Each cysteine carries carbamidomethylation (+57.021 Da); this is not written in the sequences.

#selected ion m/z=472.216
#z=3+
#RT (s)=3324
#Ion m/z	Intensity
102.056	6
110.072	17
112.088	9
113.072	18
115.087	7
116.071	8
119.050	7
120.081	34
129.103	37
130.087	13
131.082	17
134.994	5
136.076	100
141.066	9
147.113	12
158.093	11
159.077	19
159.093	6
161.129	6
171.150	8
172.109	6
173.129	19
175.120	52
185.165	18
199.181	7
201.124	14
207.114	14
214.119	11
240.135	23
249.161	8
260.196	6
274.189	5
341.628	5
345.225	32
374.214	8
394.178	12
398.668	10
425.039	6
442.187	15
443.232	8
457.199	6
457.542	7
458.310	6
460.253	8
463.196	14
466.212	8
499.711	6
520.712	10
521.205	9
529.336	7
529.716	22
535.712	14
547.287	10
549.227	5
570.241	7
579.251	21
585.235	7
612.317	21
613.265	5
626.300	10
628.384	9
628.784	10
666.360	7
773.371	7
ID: GTVVDFPNSDAVR and a calcium ion in place of two protons (+37.947 Da), position not fixed by the fragments (0.90)
Precursor neutral mass: 1413.626 Da
Peak annotations: [(175.12, "y1"), (120.08, "Imm-F"), (345.23, "y3"), (240.14, "b3-H2O"), (529.72, "y9(2+)"), (579.25, "y10(2+)"), (159.08, "b2"), (131.08, "a2"), (158.09, "y1-NH3"), (520.71, "y9-H2O(2+)"), (547.29, "y5"), (628.78, "y11(2+)"), (112.09, "Imm-R-NH3"), (521.21, "y9-NH3(2+)"), (141.07, "b2-H2O"), (460.25, "y4"), (466.21, "precursor-H2O(3+)"), (570.24, "y10-H2O(2+)"), (274.19, "y2")]

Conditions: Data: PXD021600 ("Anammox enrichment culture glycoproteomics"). Species listed for the study: Candidatus Kuenenia stuttgartensis and Candidatus Brocadia sapporoensis. Conditions of this sample: material: enrichment culture biomass. The protein sample was treated with trypsin for digestion. The mass spectrometer used was Q Exactive, with HCD as the fragmentation method.